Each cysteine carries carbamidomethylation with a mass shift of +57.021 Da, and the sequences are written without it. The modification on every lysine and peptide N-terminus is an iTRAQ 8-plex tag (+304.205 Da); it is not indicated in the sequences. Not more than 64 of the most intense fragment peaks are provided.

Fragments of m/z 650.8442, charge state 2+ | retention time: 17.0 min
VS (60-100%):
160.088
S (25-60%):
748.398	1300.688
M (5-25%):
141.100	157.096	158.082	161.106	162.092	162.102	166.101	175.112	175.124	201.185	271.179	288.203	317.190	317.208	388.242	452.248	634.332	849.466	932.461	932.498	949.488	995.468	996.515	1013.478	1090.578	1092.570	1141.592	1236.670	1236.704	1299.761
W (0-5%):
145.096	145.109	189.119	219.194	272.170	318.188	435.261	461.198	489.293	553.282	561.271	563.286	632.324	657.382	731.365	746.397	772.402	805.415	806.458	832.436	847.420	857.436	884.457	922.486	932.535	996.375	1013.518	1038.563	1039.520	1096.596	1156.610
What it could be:
1. M(+15.99)TPAYEIR	0.98
Modifications: oxidation on M1; Molecular formula: C50[13C]7H93N14[15N]O17S; Precursor mass error: -4.7 ppm; Bond coverage: 3 of 7; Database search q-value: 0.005; From protein: ATP-dependent RNA helicase A (Dhx9, O70133); Species: Mus musculus; Measured neutral mass: 1299.674 Da
Peak assignments:
mz,ion
271.179,y2-NH3
288.203,y2
452.248,b1
563.286,y4-NH3
731.365,y6-NH3
748.398,y6
949.488,b6-CH4SO
1300.688,prec

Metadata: The sample under study is from Mus musculus. Conditions of this sample: material: cultured fibroblast cells; time: 24 h treatment; medium: DMEM with 10% fetal bovine serum; mixed in run: normal NIH-3T3 and Ras-transformed NIH-3T3 cells treated with vehicle (DMSO), geldanamycin, PU-H71 or pochoxime A. Proteins were cut into peptides with trypsin. Run on TripleTOF 5600.